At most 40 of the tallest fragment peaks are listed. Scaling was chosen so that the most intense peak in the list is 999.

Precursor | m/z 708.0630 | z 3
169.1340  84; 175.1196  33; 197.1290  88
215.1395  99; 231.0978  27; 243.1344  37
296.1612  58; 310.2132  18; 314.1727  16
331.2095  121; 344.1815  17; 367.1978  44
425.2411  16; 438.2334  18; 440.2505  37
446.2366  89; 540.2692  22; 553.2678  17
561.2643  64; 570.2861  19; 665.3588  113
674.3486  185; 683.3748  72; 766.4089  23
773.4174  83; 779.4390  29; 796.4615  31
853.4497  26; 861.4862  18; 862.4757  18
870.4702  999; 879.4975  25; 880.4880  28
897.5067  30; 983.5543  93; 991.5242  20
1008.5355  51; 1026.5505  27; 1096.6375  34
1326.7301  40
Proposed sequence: EIAAANLLTELLPVLDDVGR [very strong, 99%]
Theoretical neutral mass: 2121.1681 Da | Bonds covered: 15 of 19 | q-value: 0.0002 | Protein: Protein GrpE (grpE, A0ABY3Z3N7) | Order not shown by the fragments: E1-I2, A4-N6, V18-G19
Fragment ions: y8 at 870.4702 | y6 at 674.3486 | y3 at 331.2095 | b7-H2O at 665.3588 | a2 at 215.1395 | y9 at 983.5543 | y4 at 446.2366 | int PV at 197.1290 | int PV-CO at 169.1340 | y7 at 773.4174 | b7 at 683.3748 | y5 at 561.2643 | b3-H2O at 296.1612 | b10-H2O at 1008.5355 | b4-H2O at 367.1978 | y12 at 1326.7301 | b2 at 243.1344 | y10 at 1096.6375 | y1 at 175.1196 | b8 at 796.4615 | b9 at 897.5067 | b8-NH3 at 779.4390 | b9-NH3 at 880.4880 | int TE at 231.0978 | b10 at 1026.5505 | y8-NH3 at 853.4497 | b9-H2O at 879.4975 | int PVLDD at 540.2692 | b6 at 570.2861 | int LPV at 310.2132 | b5-H2O at 438.2334 | b6-NH3 at 553.2678 | int LTE at 344.1815 | b3 at 314.1727 | int PVLD at 425.2411

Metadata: Sample origin: Streptomyces rimosus subsp. rimosus. Conditions of this sample: material: cells. The proteins underwent trypsin digestion. The mass spectrometer was Q Exactive HF. Where isotope peaks gave a fragment's charge, it was converted to its singly charged m/z.